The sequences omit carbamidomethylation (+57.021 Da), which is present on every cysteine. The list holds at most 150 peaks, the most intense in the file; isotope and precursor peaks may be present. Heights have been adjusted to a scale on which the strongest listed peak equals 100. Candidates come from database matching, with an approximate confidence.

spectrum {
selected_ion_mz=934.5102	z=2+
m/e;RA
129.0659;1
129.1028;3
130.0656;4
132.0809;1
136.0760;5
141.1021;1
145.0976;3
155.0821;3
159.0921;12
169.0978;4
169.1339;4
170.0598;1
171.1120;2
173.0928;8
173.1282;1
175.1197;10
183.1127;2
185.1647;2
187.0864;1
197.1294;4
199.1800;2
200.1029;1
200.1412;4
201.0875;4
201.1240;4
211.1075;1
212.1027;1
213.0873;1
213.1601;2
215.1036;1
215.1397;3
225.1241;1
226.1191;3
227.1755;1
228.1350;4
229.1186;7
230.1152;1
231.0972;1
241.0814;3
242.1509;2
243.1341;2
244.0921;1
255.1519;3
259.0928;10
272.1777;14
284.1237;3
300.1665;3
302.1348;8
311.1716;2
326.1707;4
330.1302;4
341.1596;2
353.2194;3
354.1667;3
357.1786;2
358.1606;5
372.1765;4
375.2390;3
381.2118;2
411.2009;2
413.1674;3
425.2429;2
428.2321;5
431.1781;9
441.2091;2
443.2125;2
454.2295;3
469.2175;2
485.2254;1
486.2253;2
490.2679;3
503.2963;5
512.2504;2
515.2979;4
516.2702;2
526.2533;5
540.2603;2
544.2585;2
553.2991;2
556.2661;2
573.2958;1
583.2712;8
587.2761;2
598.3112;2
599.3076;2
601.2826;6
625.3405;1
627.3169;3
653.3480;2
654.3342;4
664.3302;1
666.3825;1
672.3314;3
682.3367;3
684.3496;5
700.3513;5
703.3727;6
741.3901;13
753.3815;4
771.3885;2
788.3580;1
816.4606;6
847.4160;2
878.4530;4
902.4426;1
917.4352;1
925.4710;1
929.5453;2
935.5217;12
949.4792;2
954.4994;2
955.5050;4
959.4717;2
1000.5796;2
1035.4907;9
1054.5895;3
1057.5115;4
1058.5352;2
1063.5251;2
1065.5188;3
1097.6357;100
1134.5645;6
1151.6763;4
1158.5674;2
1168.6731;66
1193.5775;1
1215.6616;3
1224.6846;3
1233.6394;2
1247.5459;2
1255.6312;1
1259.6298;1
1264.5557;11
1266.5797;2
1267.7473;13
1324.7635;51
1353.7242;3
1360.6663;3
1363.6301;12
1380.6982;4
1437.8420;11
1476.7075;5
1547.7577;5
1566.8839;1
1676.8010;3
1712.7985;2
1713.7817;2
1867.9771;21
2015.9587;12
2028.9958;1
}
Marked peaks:
y1 175.1197
y3 375.2390
y5 503.2963
y7 703.3727
y8 816.4606
y9 929.5453
y10 1000.5796
y11 1097.6357
y12 1168.6731
y13 1267.7473
y14 1324.7635
y15 1437.8420
y16 1566.8839
b2 173.0928
b3 302.1348
b4 431.1781
b5 544.2585
b6 601.2826
b7 700.3513
b8 771.3885
b2-H2O 155.0821
b3-H2O 284.1237
b4-H2O 413.1674
b5-H2O 526.2533
b6-H2O 583.2712
b7-H2O 682.3367
b8-H2O 753.3815
a2 145.0976
a5 516.2702
AG internal 129.0659
AP-CO internal 141.1021
AP internal 169.0978
LG internal 171.1120
TV-CO internal 173.1282
TV-H2O internal 183.1127
LL-CO internal 199.1800
AE internal 201.0875
TV internal 201.1240
AGT-H2O internal 212.1027
EL-CO internal 215.1397
EL-H2O internal 225.1241
LL internal 227.1755
GVA internal 228.1350
AGT internal 230.1152
EE-CO internal 231.0972
EE-H2O internal 241.0814
EL internal 243.1341
EE internal 259.0928
AEE internal 330.1302
APAL internal 353.2194
EEL-H2O internal 354.1667
EEL internal 372.1765
AEEL internal 443.2125
Shortlist:
#1 TAEELGVAPALLAEAGTVR (confidence 0.99)
PTMs: none
Formula: C81H138N22O28
Theoretical neutral mass: 1867.0051 Da
Bonds covered: 14 of 18
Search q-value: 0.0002
Protein match: Isopentenyl-diphosphate Delta-isomerase (idi, A0ABY3YUG7)
Residues: 106-124
Taxon: Streptomyces rimosus
Precursor neutral mass: 1867.006 Da
Stretches of unproven order: T1-A2, A13-E14, A15-G16, T17-V18

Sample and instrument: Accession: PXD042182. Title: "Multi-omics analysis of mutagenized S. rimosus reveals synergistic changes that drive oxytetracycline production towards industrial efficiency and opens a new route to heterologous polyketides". The analysed material came from Streptomyces rimosus subsp. rimosus. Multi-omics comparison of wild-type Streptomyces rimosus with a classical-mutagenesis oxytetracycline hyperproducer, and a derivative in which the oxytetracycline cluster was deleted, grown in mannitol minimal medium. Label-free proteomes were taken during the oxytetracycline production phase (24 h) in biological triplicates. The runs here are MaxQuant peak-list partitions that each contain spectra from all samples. Recorded for this sample: material: cells. Proteins were subjected to digestion with trypsin. Acquisition instrument: Q Exactive HF. Fragment peaks have been charge-reduced to 1+ wherever their charge could be determined.